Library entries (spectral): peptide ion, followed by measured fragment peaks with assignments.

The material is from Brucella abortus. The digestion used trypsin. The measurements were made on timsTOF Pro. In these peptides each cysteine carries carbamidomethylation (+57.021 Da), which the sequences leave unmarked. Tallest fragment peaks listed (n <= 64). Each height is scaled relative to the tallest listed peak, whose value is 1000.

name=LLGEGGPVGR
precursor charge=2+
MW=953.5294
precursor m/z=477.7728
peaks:
• 244.095(23)
• 283.629(51)
• 312.040(53)
• 332.182(26)
• 339.122(22)
• 346.678(40)
• 355.682(39) (y8-H2O^2+)
• 367.807(29)
• 369.802(38)
• 373.209(43)
• 391.193(27)
• 394.206(27)
• 399.819(29)
• 401.794(23)
• 403.173(32)
• 406.921(19)
• 418.184(38)
• 421.231(35) (y9^2+)
• 426.224(25)
• 426.722(43)
• 439.638(26)
• 443.804(177)
• 451.245(24)
• 464.206(18)
• 469.194(25)
• 469.246(35)
• 482.096(26)
• 485.279(56) (y5)
• 486.288(16)
• 499.259(20)
• 509.183(18)
• 515.237(21)
• 542.304(313) (y6)
• 543.238(24)
• 543.286(22)
• 545.340(30)
• 572.275(20)
• 572.347(25)
• 573.313(22)
• 577.279(29)
• 580.273(20)
• 588.307(23)
• 593.338(20)
• 631.208(23)
• 636.323(22)
• 638.238(23)
• 651.334(24)
• 653.272(20)
• 654.345(58)
• 655.390(20)
• 668.374(37)
• 671.350(125) (y7)
• 694.352(23)
• 710.358(26) (y8-H2O)
• 719.350(18)
• 721.335(25)
• 727.379(27)
• 728.370(1000) (y8)
• 728.395(72)
• 769.347(30)
• 784.464(21)
• 787.438(40)
• 841.447(167) (y9)
• 903.423(22)
Chance of being right: 99%